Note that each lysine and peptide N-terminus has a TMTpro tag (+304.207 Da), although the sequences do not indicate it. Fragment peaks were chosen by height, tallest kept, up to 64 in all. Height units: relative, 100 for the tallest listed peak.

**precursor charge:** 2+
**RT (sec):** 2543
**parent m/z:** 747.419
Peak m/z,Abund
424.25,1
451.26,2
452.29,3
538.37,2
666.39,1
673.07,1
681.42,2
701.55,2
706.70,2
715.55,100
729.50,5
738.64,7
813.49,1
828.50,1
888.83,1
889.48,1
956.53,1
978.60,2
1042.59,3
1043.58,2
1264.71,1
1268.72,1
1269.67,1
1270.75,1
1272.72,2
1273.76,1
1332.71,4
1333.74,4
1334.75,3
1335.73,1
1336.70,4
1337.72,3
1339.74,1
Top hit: FTQM[+15.9949]QSK
Confidence: probable
Theoretical neutral mass: 1492.8205 Da
Intensity explained: 12%
Cleavages seen: 4 of 6
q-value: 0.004
Protein: RE74585p (Dmel\CG9775, Q9VN39)
Position in protein: 11-17
Protein's organism: Drosophila melanogaster
Precursor neutral mass: 1492.823 Da
Ion assignments:
y1 451.26
b1 452.29
y2 538.37
y3 666.39
precursor-H2O++ 738.64
b4 828.50
b5 956.53
y6 1042.59

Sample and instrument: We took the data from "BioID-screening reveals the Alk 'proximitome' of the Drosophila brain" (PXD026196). This sample is of Drosophila melanogaster origin. The sample: material: larval brain; extract: streptavidin pull-down of biotinylated proteins. Peptides were produced with trypsin as the protease. MS2 spectra: CID, acquired on Orbitrap Fusion Lumos. MS2 resolution: low (0.5 m/z tolerance).